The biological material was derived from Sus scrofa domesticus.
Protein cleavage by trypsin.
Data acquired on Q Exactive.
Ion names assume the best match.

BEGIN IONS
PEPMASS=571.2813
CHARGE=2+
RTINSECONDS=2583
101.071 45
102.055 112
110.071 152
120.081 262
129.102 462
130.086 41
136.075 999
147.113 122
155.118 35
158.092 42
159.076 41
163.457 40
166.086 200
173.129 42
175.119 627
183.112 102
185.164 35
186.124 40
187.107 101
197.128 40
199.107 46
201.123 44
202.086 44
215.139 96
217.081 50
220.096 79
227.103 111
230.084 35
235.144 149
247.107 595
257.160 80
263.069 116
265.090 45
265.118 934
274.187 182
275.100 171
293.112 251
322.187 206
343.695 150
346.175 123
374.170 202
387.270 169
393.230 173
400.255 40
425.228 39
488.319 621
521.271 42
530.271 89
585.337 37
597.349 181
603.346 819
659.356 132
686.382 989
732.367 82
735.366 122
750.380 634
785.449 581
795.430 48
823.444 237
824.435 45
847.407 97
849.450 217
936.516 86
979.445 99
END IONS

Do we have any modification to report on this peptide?
Yes. Mods: oxidation on M4.

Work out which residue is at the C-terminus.
Arginine (R)

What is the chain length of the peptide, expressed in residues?
Peptide length = 9 residues.

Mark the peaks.
a(1) = 102.055 | imm Y = 136.075 | y(1)-NH3 = 158.092 | y(1) = 175.119 | internal TL-H2O = 197.128 | internal TL = 215.139 | internal DT = 217.081 | y(2)-NH3 = 257.160 | internal M[Oxidation]D = 263.069 | a(2) = 265.118 | y(2) = 274.187 | b(2)-H2O = 275.100 | b(2) = 293.112 | b(3)-H2O = 374.170 | y(3) = 387.270 | y(7)-CH4SO^2 = 393.230 | y(7)^2 = 425.228 | y(4) = 488.319 | y(5)-H2O = 585.337 | y(5) = 603.346 | y(6)-CH4SO = 686.382 | y(6)-H2O = 732.367 | y(6) = 750.380 | y(7)-CH4SO = 785.449 | y(7) = 849.450

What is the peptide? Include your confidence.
{"EYVM[Oxidation]DTLVR": "99%"}